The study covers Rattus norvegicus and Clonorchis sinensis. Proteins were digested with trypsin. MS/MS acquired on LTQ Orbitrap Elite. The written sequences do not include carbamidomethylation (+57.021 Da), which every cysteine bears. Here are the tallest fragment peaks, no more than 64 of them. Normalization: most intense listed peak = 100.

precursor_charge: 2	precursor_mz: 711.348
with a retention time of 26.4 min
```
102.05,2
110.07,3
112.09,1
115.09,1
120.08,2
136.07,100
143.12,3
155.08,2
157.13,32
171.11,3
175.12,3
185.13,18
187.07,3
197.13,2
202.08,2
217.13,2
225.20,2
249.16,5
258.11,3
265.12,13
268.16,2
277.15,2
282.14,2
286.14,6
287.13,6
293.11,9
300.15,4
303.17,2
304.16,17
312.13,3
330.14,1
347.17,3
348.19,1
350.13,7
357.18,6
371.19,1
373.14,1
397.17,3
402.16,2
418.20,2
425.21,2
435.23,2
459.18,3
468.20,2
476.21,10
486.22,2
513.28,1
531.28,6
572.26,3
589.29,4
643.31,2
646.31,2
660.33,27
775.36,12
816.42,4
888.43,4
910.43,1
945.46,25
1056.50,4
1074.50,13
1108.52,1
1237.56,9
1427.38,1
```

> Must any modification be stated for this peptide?
Negative.

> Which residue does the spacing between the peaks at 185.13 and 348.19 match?
The gap amounts to 163.06; the matching residue is tyrosine (Y) at residue mass 163.06.

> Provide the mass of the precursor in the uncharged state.
The neutral mass is 1420.681 Da, from (m/z − 1.00728) × 2.

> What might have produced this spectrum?
ALYEGLDALGDRE
Probability correct: 0.99

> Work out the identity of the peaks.
- Imm-Y, 136.07
- a(2), 157.13
- y(6), 660.33
- y(9), 945.46
- b(2), 185.13
- y(2), 304.16
- y(10), 1074.50
- int(YE-CO), 265.12
- y(7), 775.36
- y(4), 476.21
- y(11), 1237.56
- int(YE), 293.11
- int(YEG), 350.13
- int(GLD), 286.14
- y(2)-NH3, 287.13
- int(GLDA), 357.18
- int(LY-CO), 249.16
- y(5), 589.29
- y(10)-H2O, 1056.50
- y(8), 888.43
- int(EGL), 300.15
- int(EG), 187.07
- y(4)-NH3, 459.18
- int(GL-CO), 143.12
- y(5)-NH3, 572.26
- int(GL), 171.11
- int(LY), 277.15
- Imm-E, 102.05
- y(3)-NH3, 402.16
- int(EGL-H2O), 282.14
- b(3), 348.19
- Imm-R-NH3, 112.09

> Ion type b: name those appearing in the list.
b2 and b3.

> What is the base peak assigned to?
Identity of m/z 136.07: Imm-Y - the immonium ion of tyrosine.